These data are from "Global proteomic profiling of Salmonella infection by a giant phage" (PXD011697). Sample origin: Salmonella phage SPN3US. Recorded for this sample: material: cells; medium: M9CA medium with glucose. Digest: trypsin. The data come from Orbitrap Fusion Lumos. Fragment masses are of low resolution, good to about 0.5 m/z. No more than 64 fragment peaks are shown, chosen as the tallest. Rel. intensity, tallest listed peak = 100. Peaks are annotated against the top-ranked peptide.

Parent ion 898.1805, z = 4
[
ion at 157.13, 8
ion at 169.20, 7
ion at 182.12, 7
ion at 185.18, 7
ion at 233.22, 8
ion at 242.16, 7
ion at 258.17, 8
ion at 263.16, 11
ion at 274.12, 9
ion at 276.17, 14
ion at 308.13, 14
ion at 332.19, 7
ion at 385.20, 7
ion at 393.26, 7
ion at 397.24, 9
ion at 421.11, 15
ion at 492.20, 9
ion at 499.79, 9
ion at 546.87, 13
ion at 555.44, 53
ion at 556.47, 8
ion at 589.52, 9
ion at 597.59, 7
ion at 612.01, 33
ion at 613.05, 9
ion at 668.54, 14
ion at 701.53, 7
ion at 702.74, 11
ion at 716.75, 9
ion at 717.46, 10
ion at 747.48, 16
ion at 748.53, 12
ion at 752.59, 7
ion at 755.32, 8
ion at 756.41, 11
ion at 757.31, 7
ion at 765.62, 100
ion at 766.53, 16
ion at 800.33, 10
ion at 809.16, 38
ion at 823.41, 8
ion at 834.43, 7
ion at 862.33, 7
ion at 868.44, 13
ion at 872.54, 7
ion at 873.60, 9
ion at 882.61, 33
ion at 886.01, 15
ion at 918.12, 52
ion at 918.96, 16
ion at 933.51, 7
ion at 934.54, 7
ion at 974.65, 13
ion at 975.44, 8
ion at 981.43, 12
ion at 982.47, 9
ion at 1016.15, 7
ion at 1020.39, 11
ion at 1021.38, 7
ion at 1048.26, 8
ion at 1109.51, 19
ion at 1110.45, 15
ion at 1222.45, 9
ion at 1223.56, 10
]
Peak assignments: nothing assigned
Possible sequences: none found
Neutral mass: 3588.693 Da